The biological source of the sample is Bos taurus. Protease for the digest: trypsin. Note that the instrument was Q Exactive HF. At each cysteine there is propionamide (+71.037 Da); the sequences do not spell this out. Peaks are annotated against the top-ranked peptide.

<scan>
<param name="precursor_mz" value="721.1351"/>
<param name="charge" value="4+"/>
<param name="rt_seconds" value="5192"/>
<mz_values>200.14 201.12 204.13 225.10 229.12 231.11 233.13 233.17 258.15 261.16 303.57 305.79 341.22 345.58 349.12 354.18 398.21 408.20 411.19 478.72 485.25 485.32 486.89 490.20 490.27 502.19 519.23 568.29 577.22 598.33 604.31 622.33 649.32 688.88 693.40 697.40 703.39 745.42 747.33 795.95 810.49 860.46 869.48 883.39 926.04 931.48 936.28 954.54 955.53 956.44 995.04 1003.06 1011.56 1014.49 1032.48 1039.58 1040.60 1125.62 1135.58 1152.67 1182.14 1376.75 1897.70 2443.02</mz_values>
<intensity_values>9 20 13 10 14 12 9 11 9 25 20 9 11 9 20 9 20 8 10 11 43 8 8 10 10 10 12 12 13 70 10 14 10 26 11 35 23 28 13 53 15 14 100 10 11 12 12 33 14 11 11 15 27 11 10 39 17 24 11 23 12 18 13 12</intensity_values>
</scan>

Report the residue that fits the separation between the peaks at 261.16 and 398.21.
They sit 137.05 apart, and that matches histidine (H) (residue mass 137.06).

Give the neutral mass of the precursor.
From (m/z − 1.00728) × 4 we get 2880.511 Da.

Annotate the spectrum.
{"261.16": "y2", "398.21": "y3", "485.25": "y4", "598.33": "y5", "697.40": "y6", "810.49": "y7", "1039.58": "y9", "1152.67": "y10", "1376.75": "y12", "688.88": "y12++", "745.42": "y13++", "795.95": "y14++", "869.48": "y15++", "926.04": "y16++", "954.54": "y17++", "1011.56": "y18++", "1125.62": "y20++", "1182.14": "y21++", "258.15": "b3", "519.23": "b5", "747.33": "b7", "1003.06": "y18-NH3++", "354.18": "b4-H2O", "502.19": "b5-NH3", "956.44": "b9-H2O", "201.12": "IS internal", "225.10": "SH internal", "229.12": "LD internal", "341.22": "QLV internal", "349.12": "SNM[+15.9949] internal", "490.20": "NM[+15.9949]LD internal"}

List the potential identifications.
#1 GISNM[+15.9949]LDINGLFTLSHITQLVLSHNK, confident

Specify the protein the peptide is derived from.
Ras suppressor protein 1 (RSU1, Q5E9C0), residues 26 to 51.

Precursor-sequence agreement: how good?
That is an error of -1.9 ppm, since the calculated m/z is 721.1365.

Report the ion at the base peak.
The identity of the m/z 869.48 peak is y15++: the last 15 residues (FTLSHITQLVLSHNK), charge 2+.